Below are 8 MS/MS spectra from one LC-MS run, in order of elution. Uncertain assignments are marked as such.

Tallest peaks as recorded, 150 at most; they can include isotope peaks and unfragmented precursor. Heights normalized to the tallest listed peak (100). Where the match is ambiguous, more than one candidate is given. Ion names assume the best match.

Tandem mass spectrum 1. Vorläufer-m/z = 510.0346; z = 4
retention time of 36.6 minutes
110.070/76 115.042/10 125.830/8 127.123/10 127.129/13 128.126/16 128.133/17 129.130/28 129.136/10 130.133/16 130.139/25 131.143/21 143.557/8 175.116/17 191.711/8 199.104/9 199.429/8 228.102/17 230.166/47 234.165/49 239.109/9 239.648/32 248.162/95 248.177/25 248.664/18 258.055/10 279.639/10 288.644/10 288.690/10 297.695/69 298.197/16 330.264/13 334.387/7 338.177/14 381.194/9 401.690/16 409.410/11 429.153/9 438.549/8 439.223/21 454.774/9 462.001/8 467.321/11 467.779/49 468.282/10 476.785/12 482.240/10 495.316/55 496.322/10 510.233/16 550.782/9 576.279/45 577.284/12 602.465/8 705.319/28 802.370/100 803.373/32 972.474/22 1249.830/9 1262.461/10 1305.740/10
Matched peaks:
175.116 y1 +R
338.177 y2 +Y
439.223 y3 +T
576.279 y4 +H
288.644 y4^2+
705.319 y5 +E
802.370 y6 +P
401.690 y6^2+
972.474 y8 +GI
495.316 b2 +(tmt)-KH
248.162 b2^2+
297.695 b3^2+ +V
476.785 b7^2+
279.639 y4-H2O^2+
239.648 b2-NH3^2+
288.690 b3-H2O^2+
467.779 b7-H2O^2+
330.264 a1
467.321 a2
239.109 internal HT
110.070 immonium H
230.166 whole tag
127.123 reporter ion
127.129 reporter ion
128.126 reporter ion
128.133 reporter ion
129.130 reporter ion
129.136 reporter ion
130.133 reporter ion
130.139 reporter ion
131.143 reporter ion
248.664 b2^2+ iso1
298.197 b3^2+ iso1
468.282 b7-H2O^2+ iso1
496.322 b2 iso1
577.284 y4 iso1
803.373 y6 iso1
Sequence: (tmt)-KHVLSGTLGIPEHTYR
Confidence in the match: 0.80
Other contenders: K(tmt)HVLSGTLGIPEHTYR - 0.15
Positional isomers that this scan does not fully resolve.

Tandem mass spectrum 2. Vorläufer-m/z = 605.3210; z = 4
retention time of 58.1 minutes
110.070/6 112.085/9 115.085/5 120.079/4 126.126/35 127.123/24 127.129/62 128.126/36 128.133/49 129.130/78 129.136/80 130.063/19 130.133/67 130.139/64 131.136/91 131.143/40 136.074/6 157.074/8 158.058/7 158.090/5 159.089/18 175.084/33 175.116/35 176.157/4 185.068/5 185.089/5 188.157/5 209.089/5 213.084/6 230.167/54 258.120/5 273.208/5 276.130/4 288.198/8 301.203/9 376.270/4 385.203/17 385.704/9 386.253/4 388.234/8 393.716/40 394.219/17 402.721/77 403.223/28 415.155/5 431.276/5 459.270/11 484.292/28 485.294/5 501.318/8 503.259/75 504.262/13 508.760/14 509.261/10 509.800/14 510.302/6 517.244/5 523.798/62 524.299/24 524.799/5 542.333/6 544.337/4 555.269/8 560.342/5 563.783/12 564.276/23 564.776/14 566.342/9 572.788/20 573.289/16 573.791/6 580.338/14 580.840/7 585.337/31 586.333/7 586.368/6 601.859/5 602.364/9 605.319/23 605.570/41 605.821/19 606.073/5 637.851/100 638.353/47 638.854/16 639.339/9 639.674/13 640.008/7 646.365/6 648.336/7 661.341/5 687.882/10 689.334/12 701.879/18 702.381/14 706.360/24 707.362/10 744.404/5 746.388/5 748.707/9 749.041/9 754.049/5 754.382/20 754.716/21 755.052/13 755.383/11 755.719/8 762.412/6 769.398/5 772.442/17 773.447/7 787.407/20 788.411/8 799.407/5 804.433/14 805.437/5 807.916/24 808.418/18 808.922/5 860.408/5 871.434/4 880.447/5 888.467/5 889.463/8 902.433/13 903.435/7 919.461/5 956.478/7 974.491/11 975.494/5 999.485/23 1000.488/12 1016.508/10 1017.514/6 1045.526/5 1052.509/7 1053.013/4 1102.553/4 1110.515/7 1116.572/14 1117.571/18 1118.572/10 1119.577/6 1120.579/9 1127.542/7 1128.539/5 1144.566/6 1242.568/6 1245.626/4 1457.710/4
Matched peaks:
175.116 y1 +R
288.198 y2 +L
501.318 y4 +GR
602.364 y5 +T
804.433 y6 +W(ox)
402.721 y6^2+
919.461 y7 +D
1016.508 y8 +P
508.760 y8^2+
1144.566 y9 +Q
572.788 y9^2+
639.339 y13^3+
301.203 b1 +(tmt)-A
388.234 b2 +S
503.259 b3 +D
689.334 b4 +W
523.798 b5^2+ +K(tmt)
580.338 b6^2+ +L
637.851 b7^2+ +D
701.879 b8^2+ +Q
807.916 b10^2+ +PD
158.090 y1-NH3
484.292 y4-NH3
585.337 y5-NH3
787.407 y6-NH3
393.716 y6-H2O^2+
902.433 y7-NH3
999.485 y8-NH3
1127.542 y9-NH3
563.783 y9-H2O^2+
564.276 y9-NH3^2+
1242.568 y10-NH3
799.407 b10-NH3^2+
273.208 a1
661.341 a4
605.319 p^4+
185.089 internal PD-CO
213.084 internal PD
415.155 internal PDW(ox)
517.244 internal W(ox)TGR
544.337 internal WK(tmt)
586.368 internal K(tmt)LD
746.388 internal SDWK(tmt)
772.442 internal DWK(tmt)L
112.085 immonium R-NH3
159.089 immonium W
230.167 whole tag
126.126 reporter ion
127.123 reporter ion
127.129 reporter ion
128.126 reporter ion
128.133 reporter ion
129.130 reporter ion
129.136 reporter ion
130.133 reporter ion
130.139 reporter ion
131.136 reporter ion
131.143 reporter ion
394.219 y6-H2O^2+ iso1
403.223 y6^2+ iso1
485.294 y4-NH3 iso1
504.262 b3 iso1
509.261 y8^2+ iso1
524.299 b5^2+ iso1
524.799 b5^2+ iso2
564.776 y9-NH3^2+ iso1
573.289 y9^2+ iso1
573.791 y9^2+ iso2
580.840 b6^2+ iso1
605.570 p^4+ iso1
605.821 p^4+ iso2
606.073 p^4+ iso3
638.353 b7^2+ iso1
638.854 b7^2+ iso2
639.674 y13^3+ iso1
640.008 y13^3+ iso2
702.381 b8^2+ iso1
773.447 internal DWK(tmt)L iso1
788.411 y6-NH3 iso1
805.437 y6 iso1
808.418 b10^2+ iso1
808.922 b10^2+ iso2
903.435 y7-NH3 iso1
1000.488 y8-NH3 iso1
1017.514 y8 iso1
1128.539 y9-NH3 iso1
Sequence: (tmt)-ASDWK(tmt)LDQPDW(ox)TGRLR
Confidence in the match: 0.90
Chemical formula: C102[13C]8H170N28[15N]2O31; Error: -12.7 ppm; Share of listed intensity explained: 78%

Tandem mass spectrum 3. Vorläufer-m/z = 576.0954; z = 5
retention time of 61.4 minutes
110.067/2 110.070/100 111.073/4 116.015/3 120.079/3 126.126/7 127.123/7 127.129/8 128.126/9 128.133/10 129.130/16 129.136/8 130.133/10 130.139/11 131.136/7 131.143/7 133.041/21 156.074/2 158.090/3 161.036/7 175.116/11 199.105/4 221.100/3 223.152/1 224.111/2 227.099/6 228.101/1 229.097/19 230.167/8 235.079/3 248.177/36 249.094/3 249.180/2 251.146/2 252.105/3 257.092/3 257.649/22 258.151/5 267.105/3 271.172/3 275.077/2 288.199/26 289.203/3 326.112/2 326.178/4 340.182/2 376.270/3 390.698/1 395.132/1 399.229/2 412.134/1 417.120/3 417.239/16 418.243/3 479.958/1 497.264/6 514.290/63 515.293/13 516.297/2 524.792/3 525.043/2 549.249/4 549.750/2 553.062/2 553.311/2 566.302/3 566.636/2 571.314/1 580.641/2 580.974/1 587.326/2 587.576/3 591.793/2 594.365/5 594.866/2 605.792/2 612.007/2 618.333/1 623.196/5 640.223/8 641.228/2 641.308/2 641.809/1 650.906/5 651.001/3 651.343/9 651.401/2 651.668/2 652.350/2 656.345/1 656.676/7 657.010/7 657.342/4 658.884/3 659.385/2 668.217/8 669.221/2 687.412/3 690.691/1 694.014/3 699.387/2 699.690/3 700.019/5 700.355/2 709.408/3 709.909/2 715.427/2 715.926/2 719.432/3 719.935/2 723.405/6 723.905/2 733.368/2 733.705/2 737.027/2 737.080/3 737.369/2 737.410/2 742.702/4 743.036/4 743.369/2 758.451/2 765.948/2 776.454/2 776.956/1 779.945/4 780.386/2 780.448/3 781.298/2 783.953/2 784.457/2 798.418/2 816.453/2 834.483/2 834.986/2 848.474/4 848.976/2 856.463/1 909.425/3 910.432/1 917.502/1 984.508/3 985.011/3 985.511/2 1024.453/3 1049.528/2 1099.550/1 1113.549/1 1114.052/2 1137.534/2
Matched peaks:
175.116 y1 +R
288.199 y2 +L
417.239 y3 +E
514.290 y4 +P
257.649 y4^2+
651.343 y5 +H
326.178 y5^2+
780.386 y6 +E
390.698 y6^2+
909.425 y7 +E
1024.453 y8 +D
1137.534 y9 +L
798.418 y11^2+ +TK(tmt)
549.249 b7^2+
605.792 b8^2+ +L
641.308 b9^2+ +A
580.641 b11^3+ +TK(tmt)
618.333 b12^3+ +L
984.508 b13^2+ +D
656.676 b13^3+
699.690 b14^3+ +E
1113.549 b15^2+ +E
742.702 b15^3+
158.090 y1-NH3
271.172 y2-NH3
399.229 y3-H2O
497.264 y4-NH3
199.105 internal PE-CO
223.152 internal HL-CO
227.099 internal PE
235.079 internal N(-nh3)H
249.094 internal EH-H2O
251.146 internal HL
267.105 internal EH
340.182 internal PEL
687.412 internal TK(tmt)LD
110.070 immonium H
133.041 immonium C(cam)
230.167 whole tag
126.126 reporter ion
127.123 reporter ion
127.129 reporter ion
128.126 reporter ion
128.133 reporter ion
129.130 reporter ion
129.136 reporter ion
130.133 reporter ion
130.139 reporter ion
131.136 reporter ion
131.143 reporter ion
111.073 immonium H iso1
228.101 internal PE iso1
258.151 y4^2+ iso1
289.203 y2 iso1
418.243 y3 iso1
515.293 y4 iso1
516.297 y4 iso2
549.750 b7^2+ iso1
580.974 b11^3+ iso1
641.809 b9^2+ iso1
652.350 y5 iso1
657.010 b13^3+ iso1
657.342 b13^3+ iso2
700.019 b14^3+ iso1
700.355 b14^3+ iso2
743.036 b15^3+ iso1
743.369 b15^3+ iso2
910.432 y7 iso1
985.011 b13^2+ iso1
985.511 b13^2+ iso2
1114.052 b15^2+ iso1
Sequence: (tmt)-C(cam)IC(cam)N(-nh3)HLSLATK(tmt)LDEEHPELR
Confidence in the match: 0.70

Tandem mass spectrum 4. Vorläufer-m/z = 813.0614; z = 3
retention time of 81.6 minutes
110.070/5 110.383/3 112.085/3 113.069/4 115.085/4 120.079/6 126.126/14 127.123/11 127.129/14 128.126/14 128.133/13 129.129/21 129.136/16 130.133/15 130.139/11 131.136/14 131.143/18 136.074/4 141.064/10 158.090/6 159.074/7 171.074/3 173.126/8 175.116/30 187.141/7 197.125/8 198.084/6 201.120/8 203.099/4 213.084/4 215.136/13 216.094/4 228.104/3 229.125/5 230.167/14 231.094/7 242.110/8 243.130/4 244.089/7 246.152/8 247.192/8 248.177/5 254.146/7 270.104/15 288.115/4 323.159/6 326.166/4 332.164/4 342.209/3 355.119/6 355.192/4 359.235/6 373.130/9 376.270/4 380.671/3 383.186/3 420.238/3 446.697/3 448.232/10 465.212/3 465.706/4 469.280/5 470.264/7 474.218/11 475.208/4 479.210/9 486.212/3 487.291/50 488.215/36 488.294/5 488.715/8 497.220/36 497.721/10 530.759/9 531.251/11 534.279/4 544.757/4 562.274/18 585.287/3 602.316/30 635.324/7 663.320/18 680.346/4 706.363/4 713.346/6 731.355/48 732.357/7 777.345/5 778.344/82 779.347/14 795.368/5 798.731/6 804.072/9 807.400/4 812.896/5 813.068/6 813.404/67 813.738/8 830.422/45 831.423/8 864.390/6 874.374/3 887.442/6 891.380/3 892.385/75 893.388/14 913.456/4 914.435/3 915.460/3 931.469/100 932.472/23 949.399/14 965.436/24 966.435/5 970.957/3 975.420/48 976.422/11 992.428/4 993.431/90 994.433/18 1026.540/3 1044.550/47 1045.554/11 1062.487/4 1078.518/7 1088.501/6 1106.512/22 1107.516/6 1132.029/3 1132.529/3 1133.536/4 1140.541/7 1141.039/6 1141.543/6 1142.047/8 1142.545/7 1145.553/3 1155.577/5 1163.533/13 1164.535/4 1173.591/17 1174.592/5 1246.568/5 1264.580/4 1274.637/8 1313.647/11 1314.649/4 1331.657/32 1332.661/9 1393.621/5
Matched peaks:
175.116 y1 +R
246.152 y2 +A
359.235 y3 +L
487.291 y4 +Q
602.316 y5 +D
731.355 y6 +E
830.422 y7 +V
931.469 y8 +T
1044.550 y9 +I
1173.591 y10 +E
1274.637 y11 +T
1331.657 y12 +G
448.232 b1 +(tmt)-W(diox)
562.274 b2 +N
663.320 b3 +T
778.344 b4 +D
892.385 b5 +N
993.431 b6 +T
1106.512 b7 +L
1163.533 b8 +G
1264.580 b9 +T
1393.621 b10 +E
158.090 y1-NH3
229.125 y2-NH3
342.209 y3-NH3
469.280 y4-H2O
470.264 y4-NH3
585.287 y5-NH3
713.346 y6-H2O
913.456 y8-H2O
914.435 y8-NH3
1026.540 y9-H2O
1155.577 y10-H2O
1313.647 y12-H2O
874.374 b5-H2O
975.420 b6-H2O
1088.501 b7-H2O
1246.568 b9-H2O
420.238 a1
534.279 a2
635.324 a3
864.390 a5
965.436 a6
1078.518 a7
141.064 internal GT-H2O
159.074 internal GT
173.126 internal TV-CO
187.141 internal TL-CO
197.125 internal TL-H2O
198.084 internal NT-H2O
201.120 internal TV
203.099 internal TE-CO
213.084 internal TE-H2O
215.136 internal TL
216.094 internal NT
231.094 internal TE
243.130 internal EI
244.089 internal DQ
270.104 internal GTE-H2O
288.115 internal GTE
355.119 internal EDQ-H2O
373.130 internal EDQ
486.212 internal EDQL
112.085 immonium R-NH3
230.167 whole tag
126.126 reporter ion
127.123 reporter ion
127.129 reporter ion
128.126 reporter ion
128.133 reporter ion
129.129 reporter ion
129.136 reporter ion
130.133 reporter ion
130.139 reporter ion
131.136 reporter ion
131.143 reporter ion
488.294 y4 iso1
732.357 y6 iso1
779.347 b4 iso1
831.423 y7 iso1
893.388 b5 iso1
932.472 y8 iso1
966.435 a6 iso1
976.422 b6-H2O iso1
994.433 b6 iso1
1045.554 y9 iso1
1107.516 b7 iso1
1164.535 b8 iso1
1174.592 y10 iso1
1314.649 y12-H2O iso1
1332.661 y12 iso1
Sequence: (tmt)-W(diox)NTDNTLGTEITVEDQLAR
Confidence in the match: 0.90
Chemical formula: C100[13C]4H166N27[15N]O39; Error: -14.3 ppm; Share of listed intensity explained: 76%

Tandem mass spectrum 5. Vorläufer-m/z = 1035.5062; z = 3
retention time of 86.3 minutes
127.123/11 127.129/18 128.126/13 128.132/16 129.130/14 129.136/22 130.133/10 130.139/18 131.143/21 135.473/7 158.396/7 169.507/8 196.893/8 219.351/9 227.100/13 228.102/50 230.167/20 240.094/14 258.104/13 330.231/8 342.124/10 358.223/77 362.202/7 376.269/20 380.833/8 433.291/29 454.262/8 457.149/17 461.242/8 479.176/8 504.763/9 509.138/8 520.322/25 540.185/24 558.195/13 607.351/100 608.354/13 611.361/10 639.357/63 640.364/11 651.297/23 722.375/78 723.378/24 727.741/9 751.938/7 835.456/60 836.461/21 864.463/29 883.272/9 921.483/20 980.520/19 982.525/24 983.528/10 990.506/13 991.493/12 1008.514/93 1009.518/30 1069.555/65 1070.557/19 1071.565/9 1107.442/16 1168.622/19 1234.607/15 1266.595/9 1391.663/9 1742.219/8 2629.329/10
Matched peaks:
376.269 y1 +K(tmt)
433.291 y2 +G
520.322 y3 +S
607.351 y4 +S
722.375 y5 +D
835.456 y6 +L
982.525 y7 +F
1069.555 y8 +S
1168.622 y9 +V
358.223 b1 +(tmt)-Q
639.357 b4 +PPS
864.463 b6 +PQ
921.483 b7 +G
1008.514 b8 +S
1234.607 b10 +PE
990.506 b8-H2O
991.493 b8-NH3
330.231 a1
611.361 a4
980.520 a8
227.100 internal PE
240.094 internal EQ-H2O
258.104 internal EQ
342.124 internal PED
457.149 internal PEDD
558.195 internal PEDDT
230.167 whole tag
127.123 reporter ion
127.129 reporter ion
128.126 reporter ion
128.132 reporter ion
129.130 reporter ion
129.136 reporter ion
130.133 reporter ion
130.139 reporter ion
131.143 reporter ion
608.354 y4 iso1
640.364 b4 iso1
723.378 y5 iso1
836.461 y6 iso1
983.528 y7 iso1
1009.518 b8 iso1
1070.557 y8 iso1
1071.565 y8 iso2
Sequence: (tmt)-QPPSPQGSPEDDTLEQVSFLDSSGK(tmt) picked at isotope +1
Confidence in the match: 0.98
Chemical formula: C128[13C]8H213N31[15N]2O49; Share of listed intensity explained: 81%

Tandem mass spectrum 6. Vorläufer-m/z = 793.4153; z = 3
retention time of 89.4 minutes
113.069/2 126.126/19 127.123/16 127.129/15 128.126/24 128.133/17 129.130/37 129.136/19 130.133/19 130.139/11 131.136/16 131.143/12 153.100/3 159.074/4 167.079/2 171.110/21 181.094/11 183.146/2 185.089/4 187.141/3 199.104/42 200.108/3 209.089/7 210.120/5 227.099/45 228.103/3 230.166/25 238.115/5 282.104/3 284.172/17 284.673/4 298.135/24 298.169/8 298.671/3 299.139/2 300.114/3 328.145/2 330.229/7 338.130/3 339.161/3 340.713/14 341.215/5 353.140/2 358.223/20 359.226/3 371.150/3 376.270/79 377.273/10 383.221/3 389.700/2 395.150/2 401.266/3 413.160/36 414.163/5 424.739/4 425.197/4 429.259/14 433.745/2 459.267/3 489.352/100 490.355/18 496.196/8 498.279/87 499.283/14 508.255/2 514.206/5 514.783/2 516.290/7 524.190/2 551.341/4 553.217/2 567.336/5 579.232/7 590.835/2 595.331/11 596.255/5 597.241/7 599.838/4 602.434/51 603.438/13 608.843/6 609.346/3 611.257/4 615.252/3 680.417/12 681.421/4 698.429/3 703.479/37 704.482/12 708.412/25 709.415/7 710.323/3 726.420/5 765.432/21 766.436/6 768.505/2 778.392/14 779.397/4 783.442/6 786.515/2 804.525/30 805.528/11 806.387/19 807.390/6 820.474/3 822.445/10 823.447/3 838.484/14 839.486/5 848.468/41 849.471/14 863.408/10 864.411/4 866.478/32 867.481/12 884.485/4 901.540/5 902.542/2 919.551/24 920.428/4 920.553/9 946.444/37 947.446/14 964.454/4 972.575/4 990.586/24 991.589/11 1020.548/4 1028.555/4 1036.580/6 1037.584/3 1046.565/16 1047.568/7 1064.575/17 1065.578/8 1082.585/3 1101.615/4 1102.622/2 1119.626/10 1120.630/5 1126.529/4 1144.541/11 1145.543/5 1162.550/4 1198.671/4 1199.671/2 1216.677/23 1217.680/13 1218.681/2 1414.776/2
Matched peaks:
376.270 y1 +K(tmt)
489.352 y2 +L
602.434 y3 +L
703.479 y4 +T
804.525 y5 +T
919.551 y6 +D
990.586 y7 +A
1119.626 y8 +E
1216.677 y9 +P
608.843 y9^2+
1414.776 y11 +PT
358.223 b1 +(tmt)-Q
429.259 b2 +A
596.255 b3 +S(ph)
806.387 b5 +PL
863.408 b6 +G
964.454 b7 +T
1162.550 b9 +PT
786.515 y5-H2O
901.540 y6-H2O
972.575 y7-H2O
1101.615 y8-H2O
1198.671 y9-H2O
599.838 y9-H2O^2+
498.279 b3-H3PO4
579.232 b3-NH3
595.331 b4-H3PO4
708.412 b5-H3PO4
765.432 b6-H3PO4
866.478 b7-H3PO4
946.444 b7-H2O
1064.575 b9-H3PO4
1144.541 b9-H2O
330.229 a1
401.266 a2
778.392 a5
159.074 internal GT
171.110 internal LG
181.094 internal TP-H2O
199.104 internal TP
209.089 internal PE-H2O
227.099 internal PE
298.135 internal PEA
328.145 internal TPE
413.160 internal PEAD
425.197 internal PTPE
514.206 internal PEADT
611.257 internal PTPEAD
615.252 internal PEADTT
230.166 whole tag
126.126 reporter ion
127.123 reporter ion
127.129 reporter ion
128.126 reporter ion
128.133 reporter ion
129.130 reporter ion
129.136 reporter ion
130.133 reporter ion
130.139 reporter ion
131.136 reporter ion
131.143 reporter ion
200.108 internal TP iso1
228.103 internal PE iso1
299.139 internal PEA iso1
359.226 b1 iso1
377.273 y1 iso1
414.163 internal PEAD iso1
490.355 y2 iso1
499.283 b3-H3PO4 iso1
603.438 y3 iso1
609.346 y9^2+ iso1
704.482 y4 iso1
709.415 b5-H3PO4 iso1
766.436 b6-H3PO4 iso1
779.397 a5 iso1
805.528 y5 iso1
807.390 b5 iso1
864.411 b6 iso1
867.481 b7-H3PO4 iso1
902.542 y6-H2O iso1
920.553 y6 iso1
947.446 b7-H2O iso1
991.589 y7 iso1
1065.578 b9-H3PO4 iso1
1102.622 y8-H2O iso1
1120.630 y8 iso1
1145.543 b9-H2O iso1
1199.671 y9-H2O iso1
1217.680 y9 iso1
1218.681 y9 iso2
Sequence: (tmt)-QAS(ph)PLGTPTPEADTTLLK(tmt)
Confidence in the match: 0.99
Chemical formula: C96[13C]8H175N22[15N]2O36P; Error: -12.9 ppm; Share of listed intensity explained: 81%

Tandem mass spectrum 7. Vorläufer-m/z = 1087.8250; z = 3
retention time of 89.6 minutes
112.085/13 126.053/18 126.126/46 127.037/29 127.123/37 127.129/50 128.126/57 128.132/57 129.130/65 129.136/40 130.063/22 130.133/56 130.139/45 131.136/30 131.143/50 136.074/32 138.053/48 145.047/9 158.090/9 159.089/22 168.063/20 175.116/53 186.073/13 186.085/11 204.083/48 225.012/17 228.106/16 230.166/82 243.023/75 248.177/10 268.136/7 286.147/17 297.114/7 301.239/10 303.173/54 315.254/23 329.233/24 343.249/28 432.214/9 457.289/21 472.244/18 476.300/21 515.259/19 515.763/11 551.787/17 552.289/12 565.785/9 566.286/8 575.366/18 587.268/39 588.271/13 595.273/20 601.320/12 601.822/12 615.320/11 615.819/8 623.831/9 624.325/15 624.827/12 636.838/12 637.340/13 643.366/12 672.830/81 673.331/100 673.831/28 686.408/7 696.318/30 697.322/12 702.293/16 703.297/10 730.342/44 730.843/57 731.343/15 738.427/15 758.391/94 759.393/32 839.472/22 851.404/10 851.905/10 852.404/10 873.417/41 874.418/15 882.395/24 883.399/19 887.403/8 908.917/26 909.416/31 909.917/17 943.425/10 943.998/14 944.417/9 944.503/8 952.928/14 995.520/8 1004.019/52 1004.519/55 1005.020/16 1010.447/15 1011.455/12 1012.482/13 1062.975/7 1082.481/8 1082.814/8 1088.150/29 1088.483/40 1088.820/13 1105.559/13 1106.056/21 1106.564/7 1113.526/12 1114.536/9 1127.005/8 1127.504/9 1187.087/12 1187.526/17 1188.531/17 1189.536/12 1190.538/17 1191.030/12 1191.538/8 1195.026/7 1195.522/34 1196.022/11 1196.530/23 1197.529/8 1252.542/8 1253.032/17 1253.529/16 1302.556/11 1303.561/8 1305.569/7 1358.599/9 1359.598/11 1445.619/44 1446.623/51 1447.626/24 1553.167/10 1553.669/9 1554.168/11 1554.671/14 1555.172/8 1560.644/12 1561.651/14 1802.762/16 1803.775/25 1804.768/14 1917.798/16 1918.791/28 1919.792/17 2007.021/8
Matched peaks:
175.116 y1 +R
303.173 y2 +Q
432.214 y3 +E
595.273 y4 +Y
696.318 y5 +T
882.395 y6 +W
1010.447 y7 +Q
1195.522 y9 +GQ
1358.599 y10 +Y
1445.619 y11 +S
1560.644 y12 +D
1802.762 y14 +LE
1917.798 y15 +D
1195.026 y19^2+
1252.542 y20^2+ +D
343.249 b1 +(tmt)-L
457.289 b2 +N
643.366 b3 +W
758.391 b4 +D
873.417 b5 +D
515.259 b6^2+ +R
565.785 b7^2+ +T
615.320 b8^2+ +V
672.830 b9^2+ +N(deam)
730.342 b10^2+ +D
851.404 b12^2+ +LE
908.917 b13^2+ +D
1190.538 b18^2+
158.090 y1-NH3
286.147 y2-NH3
1012.482 b6-NH3
1113.526 b7-NH3
943.425 b14-H2O^2+
315.254 a1
472.244 internal DRTV
112.085 immonium R-NH3
136.074 immonium Y
159.089 immonium W
230.166 whole tag
126.126 reporter ion
127.123 reporter ion
127.129 reporter ion
128.126 reporter ion
128.132 reporter ion
129.130 reporter ion
129.136 reporter ion
130.133 reporter ion
130.139 reporter ion
131.136 reporter ion
131.143 reporter ion
515.763 b6^2+ iso1
566.286 b7^2+ iso1
615.819 b8^2+ iso1
673.331 b9^2+ iso1
673.831 b9^2+ iso2
697.322 y5 iso1
730.843 b10^2+ iso1
731.343 b10^2+ iso2
759.393 b4 iso1
851.905 b12^2+ iso1
852.404 b12^2+ iso2
874.418 b5 iso1
883.399 y6 iso1
909.416 b13^2+ iso1
909.917 b13^2+ iso2
1011.455 y7 iso1
1114.536 b7-NH3 iso1
1191.030 b18^2+ iso1
1191.538 b18^2+ iso2
1196.530 y9 iso1
1197.529 y9 iso2
1359.598 y10 iso1
1446.623 y11 iso1
1447.626 y11 iso2
1561.651 y12 iso1
1803.775 y14 iso1
1804.768 y14 iso2
1918.791 y15 iso1
1919.792 y15 iso2
Sequence: (tmt)-LNWDDRTVN(deam)DLEDSYGQQWTYEQR
Confidence in the match: 0.99
Chemical formula: C139[13C]4H206N37[15N]O50; Error: -9.7 ppm; Share of listed intensity explained: 64%

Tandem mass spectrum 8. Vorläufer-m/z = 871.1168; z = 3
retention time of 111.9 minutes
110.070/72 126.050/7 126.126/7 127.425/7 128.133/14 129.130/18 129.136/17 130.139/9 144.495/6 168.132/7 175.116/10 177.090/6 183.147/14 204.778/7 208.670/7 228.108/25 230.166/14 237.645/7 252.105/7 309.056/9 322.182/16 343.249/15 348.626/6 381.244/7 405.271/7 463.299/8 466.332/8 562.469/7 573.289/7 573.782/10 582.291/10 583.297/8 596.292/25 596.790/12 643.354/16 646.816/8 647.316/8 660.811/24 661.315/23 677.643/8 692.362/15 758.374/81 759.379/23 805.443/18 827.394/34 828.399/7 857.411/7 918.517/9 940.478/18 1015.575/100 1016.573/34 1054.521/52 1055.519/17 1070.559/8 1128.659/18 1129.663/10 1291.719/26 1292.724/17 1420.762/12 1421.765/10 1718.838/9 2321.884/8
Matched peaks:
175.116 y1 +R
322.182 y2 +F
692.362 y6
805.443 y7 +L
918.517 y8 +I
1015.575 y9 +P
1128.659 y10 +L
1291.719 y11 +Y
1420.762 y12 +E
343.249 b1 +(tmt)-I
643.354 b4 +AND
827.394 b6 +N(-nh3)S
940.478 b7 +L
1054.521 b8 +N
596.292 b9^2+ +H
660.811 b10^2+ +E
252.105 internal NH
381.244 internal PILG
110.070 immonium H
230.166 whole tag
126.126 reporter ion
128.133 reporter ion
129.130 reporter ion
129.136 reporter ion
130.139 reporter ion
596.790 b9^2+ iso1
661.315 b10^2+ iso1
828.399 b6 iso1
1016.573 y9 iso1
1055.519 b8 iso1
1129.663 y10 iso1
1292.724 y11 iso1
1421.765 y12 iso1
Sequence: (tmt)-IANDN(-nh3)SLNHEYLPILGLAEFR
Confidence in the match: 0.70

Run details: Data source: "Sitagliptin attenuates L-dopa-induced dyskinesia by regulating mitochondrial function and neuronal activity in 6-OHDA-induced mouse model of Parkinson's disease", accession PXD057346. The specimen is from Mus musculus. Recorded for this sample: run type: fraction series; material: striatum; mixed conditions: vehicle + L-dopa and sitagliptin + L-dopa; fraction: fraction 07. Protease used: trypsin. Fragment spectra were generated by HCD and measured on Orbitrap Exploris 240.